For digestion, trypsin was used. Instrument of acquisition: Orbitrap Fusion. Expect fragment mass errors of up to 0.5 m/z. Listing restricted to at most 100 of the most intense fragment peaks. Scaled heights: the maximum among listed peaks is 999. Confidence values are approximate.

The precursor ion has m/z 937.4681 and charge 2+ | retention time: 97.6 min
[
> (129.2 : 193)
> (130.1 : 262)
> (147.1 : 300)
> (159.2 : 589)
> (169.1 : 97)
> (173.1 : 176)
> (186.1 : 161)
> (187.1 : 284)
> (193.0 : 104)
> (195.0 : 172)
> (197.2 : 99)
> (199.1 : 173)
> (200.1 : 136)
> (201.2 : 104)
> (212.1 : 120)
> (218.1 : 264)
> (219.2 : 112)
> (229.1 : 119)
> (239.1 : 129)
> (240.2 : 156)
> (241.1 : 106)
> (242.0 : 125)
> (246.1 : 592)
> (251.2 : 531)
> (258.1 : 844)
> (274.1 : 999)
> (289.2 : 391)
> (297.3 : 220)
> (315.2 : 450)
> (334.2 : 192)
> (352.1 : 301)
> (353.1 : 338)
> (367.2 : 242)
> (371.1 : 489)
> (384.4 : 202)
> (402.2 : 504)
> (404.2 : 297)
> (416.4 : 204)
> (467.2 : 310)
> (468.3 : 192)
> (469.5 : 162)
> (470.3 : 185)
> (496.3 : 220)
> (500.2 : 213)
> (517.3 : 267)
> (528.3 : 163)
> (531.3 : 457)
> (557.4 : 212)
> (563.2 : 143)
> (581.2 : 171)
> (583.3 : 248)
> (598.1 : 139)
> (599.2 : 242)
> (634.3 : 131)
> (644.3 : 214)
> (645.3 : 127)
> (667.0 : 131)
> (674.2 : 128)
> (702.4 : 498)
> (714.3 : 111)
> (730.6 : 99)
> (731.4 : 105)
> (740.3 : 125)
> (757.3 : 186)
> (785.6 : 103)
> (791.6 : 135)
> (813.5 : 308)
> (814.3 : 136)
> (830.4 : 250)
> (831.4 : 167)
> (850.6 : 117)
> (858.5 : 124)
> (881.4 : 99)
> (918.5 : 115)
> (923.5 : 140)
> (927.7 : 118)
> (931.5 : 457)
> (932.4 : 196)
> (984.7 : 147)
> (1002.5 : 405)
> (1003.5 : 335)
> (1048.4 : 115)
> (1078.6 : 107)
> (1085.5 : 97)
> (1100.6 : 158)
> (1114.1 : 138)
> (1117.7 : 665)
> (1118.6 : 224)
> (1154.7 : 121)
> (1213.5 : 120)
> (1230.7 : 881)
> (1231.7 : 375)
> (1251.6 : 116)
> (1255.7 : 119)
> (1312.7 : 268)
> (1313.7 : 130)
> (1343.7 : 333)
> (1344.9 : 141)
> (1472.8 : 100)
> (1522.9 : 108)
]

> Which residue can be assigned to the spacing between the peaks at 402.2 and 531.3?
Gap 129.1: glutamate (E), residue mass 129.0.

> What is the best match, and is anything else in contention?
SWQELLDATQGQLDAAK
Match confidence: secure

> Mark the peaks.
130.1 -> y1-NH3; 147.1 -> y1; 159.2 -> immonium W; 218.1 -> y2; 246.1 -> a2; 274.1 -> b2; 289.2 -> y3; 402.2 -> b3; 404.2 -> y4; 517.3 -> y5; 531.3 -> b4; 644.3 -> b5; 645.3 -> y6; 702.4 -> y7; 740.3 -> b6-NH3; 757.3 -> b6; 830.4 -> y8; 831.4 -> y8 isotope; 931.5 -> y9; 932.4 -> y9 isotope; 1002.5 -> y10; 1117.7 -> y11; 1118.6 -> y11 isotope; 1230.7 -> y12; 1231.7 -> y12 isotope; 1343.7 -> y13; 1344.9 -> y13 isotope; 1472.8 -> y14

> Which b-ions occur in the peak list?
b2, b3, b4, b5 and b6.

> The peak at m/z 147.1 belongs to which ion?
The signal at m/z 147.1 corresponds to y1, namely the last residue (K), charge 1+.

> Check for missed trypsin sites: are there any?
None.